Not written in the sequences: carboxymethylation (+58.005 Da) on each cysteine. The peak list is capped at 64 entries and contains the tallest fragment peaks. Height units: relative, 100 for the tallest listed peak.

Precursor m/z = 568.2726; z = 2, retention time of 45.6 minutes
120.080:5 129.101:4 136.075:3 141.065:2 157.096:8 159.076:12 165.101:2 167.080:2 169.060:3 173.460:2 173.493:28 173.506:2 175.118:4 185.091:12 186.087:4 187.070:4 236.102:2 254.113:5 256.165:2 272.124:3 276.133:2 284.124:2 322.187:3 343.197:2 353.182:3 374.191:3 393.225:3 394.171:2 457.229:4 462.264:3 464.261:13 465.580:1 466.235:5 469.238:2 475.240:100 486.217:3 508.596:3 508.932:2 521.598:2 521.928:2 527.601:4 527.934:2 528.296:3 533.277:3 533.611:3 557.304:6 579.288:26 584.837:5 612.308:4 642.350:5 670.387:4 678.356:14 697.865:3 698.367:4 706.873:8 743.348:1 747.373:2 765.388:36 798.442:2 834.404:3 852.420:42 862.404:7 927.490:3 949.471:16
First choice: DAPSSVDAAFR [0.99]
Chemical formula: C48H74N14O18
Calculated monoisotopic mass: 1134.5306 Da
Error: +0.1 ppm
Intensity explained: 70%
Order not fixed by the main ion series: D1-A2
Matched peaks:
120.080 5 immonium F
129.101 4 ?
136.075 3 ?
141.065 2 ?
157.096 8 internal PS-CO
159.076 12 a2
165.101 2 ?
167.080 2 internal PS-H2O
169.060 3 b2-H2O
173.460 2 ?
173.493 28 ?
173.506 2 ?
175.118 4 y1
185.091 12 internal PS
186.087 4 ?
187.070 4 b2
236.102 2 ?
254.113 5 internal PSS-H2O
256.165 2 ?
272.124 3 internal PSS
276.133 2 ?
284.124 2 b3
322.187 3 y2
343.197 2 ?
353.182 3 ?
374.191 3 y7-H2O++
393.225 3 y3
394.171 2 ?
457.229 4 ?
462.264 3 ?
464.261 13 y4
465.580 1 ?
466.235 5 y9-H2O++
469.238 2 ?
475.240 100 y9++
486.217 3 internal PSSVD
508.596 3 ?
508.932 2 ?
521.598 2 ?
521.928 2 ?
527.601 4 ?
527.934 2 ?
528.296 3 ?
533.277 3 ?
533.611 3 ?
557.304 6 ?
579.288 26 y5
584.837 5 ?
612.308 4 ?
642.350 5 ?
670.387 4 ?
678.356 14 y6
697.865 3 ?
698.367 4 ?
706.873 8 ?
743.348 1 ?
747.373 2 y7-H2O
765.388 36 y7
798.442 2 ?
834.404 3 y8-H2O
852.420 42 y8
862.404 7 ?
927.490 3 ?
949.471 16 y9

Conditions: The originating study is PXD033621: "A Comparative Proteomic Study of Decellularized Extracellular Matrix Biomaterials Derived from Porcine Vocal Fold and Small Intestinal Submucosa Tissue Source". The sample was taken from Sus scrofa. Vocal fold dECM made by NaCl lysis, nuclease and isopropanol washes, then cryomilling. Lysates run as a single stacking gel band, reduced with DTT, alkylated with iodoacetic acid, trypsin digested. Nano-LC C18 3 h gradient, Orbitrap Fusion, HCD top speed. Recorded for this sample: material: vocal fold; treatment: native (not decellularized). Protease: trypsin. Acquisition was done on Orbitrap Fusion.